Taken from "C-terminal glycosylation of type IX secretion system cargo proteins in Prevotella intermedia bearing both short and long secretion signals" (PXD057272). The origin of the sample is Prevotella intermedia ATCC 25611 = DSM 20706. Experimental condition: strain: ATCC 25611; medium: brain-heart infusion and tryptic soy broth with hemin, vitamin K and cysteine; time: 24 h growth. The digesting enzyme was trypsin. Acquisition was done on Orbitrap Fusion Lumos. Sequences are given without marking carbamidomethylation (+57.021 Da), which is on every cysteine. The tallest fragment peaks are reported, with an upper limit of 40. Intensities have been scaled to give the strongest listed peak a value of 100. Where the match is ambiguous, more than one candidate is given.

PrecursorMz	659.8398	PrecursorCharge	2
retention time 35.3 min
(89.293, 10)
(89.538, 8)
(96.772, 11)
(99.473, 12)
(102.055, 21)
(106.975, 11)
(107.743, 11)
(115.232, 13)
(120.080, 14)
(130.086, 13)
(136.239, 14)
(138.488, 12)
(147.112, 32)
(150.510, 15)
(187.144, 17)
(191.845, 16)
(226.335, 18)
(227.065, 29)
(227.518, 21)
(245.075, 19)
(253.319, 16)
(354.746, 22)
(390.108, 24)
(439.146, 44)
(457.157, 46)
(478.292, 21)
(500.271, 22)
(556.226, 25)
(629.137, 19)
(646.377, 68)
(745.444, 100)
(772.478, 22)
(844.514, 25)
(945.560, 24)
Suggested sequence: EDETVVGTELVK
Confidence: very strong
Mods: none; Elemental formula: C56H95N13O23; Calculated monoisotopic mass: 1317.6664 Da; Precursor mass error: -1.0 ppm; Explained intensity: 51%; Observed mass: 1317.665 Da; Residues the ladder does not order: E1-D2, G7-V11
Identified fragments: 147.112 y1, 646.377 y6, 745.444 y7, 844.514 y8, 945.560 y9, 245.075 b2, 130.086 y1-NH3, 227.065 b2-H2O, 457.157 b4-H2O, 556.226 b5-H2O, 102.055 a1